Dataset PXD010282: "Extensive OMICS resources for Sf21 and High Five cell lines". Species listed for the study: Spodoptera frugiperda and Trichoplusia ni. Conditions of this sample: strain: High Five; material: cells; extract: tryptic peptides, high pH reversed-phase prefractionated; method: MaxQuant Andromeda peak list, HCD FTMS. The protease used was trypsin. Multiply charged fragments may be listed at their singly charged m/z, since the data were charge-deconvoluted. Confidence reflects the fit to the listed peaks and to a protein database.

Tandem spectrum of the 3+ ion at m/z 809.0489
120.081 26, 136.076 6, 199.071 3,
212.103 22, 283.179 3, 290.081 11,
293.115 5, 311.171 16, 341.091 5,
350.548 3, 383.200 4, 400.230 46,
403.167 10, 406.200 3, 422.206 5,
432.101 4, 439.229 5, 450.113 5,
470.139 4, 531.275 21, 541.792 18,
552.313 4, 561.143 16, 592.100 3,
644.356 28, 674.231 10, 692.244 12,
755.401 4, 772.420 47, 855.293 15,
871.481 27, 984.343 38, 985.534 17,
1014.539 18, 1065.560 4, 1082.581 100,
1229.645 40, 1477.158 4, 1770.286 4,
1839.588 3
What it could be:
1. EC[+57.0215]C[+57.0215]ELYEVLFPNVQLMPGAR	near certain
Elemental formula: C106H165N27O32S3
Calculated mass: 2424.1276 Da
Share of listed intensity explained: 91%
Cleavages seen: 13 of 19
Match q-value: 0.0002
Protein: pseudouridine 5'-phosphatase (LOC113499518, A0A7E5W575)
Residues whose order the peaks leave open: E1-C2, E4-L5, V8-L9, P17-R20
Assigned peaks:
120.081 26 (Imm-F), 136.076 6 (Imm-Y), 199.071 3 (none),
212.103 22 (PN internal), 283.179 3 (none), 290.081 11 (b2),
293.115 5 (YE internal), 311.171 16 (PNV internal), 341.091 5 (none),
350.548 3 (none), 383.200 4 (y4-NH3), 400.230 46 (y4),
403.167 10 (C[+57.0215]EL internal), 406.200 3 (ELY internal), 422.206 5 (none),
432.101 4 (b3-H2O), 439.229 5 (PNVQ internal), 450.113 5 (b3),
470.139 4 (none), 531.275 21 (y5), 541.792 18 (y10^2+),
552.313 4 (PNVQL internal), 561.143 16 (b4-H2O), 592.100 3 (none),
644.356 28 (y6), 674.231 10 (b5-H2O), 692.244 12 (b5),
755.401 4 (y7-NH3), 772.420 47 (y7), 855.293 15 (b6),
871.481 27 (y8), 984.343 38 (b7), 985.534 17 (y9),
1014.539 18 (none), 1065.560 4 (y10-NH3), 1082.581 100 (y10),
1229.645 40 (y11), 1477.158 4 (none), 1770.286 4 (none),
1839.588 3 (none)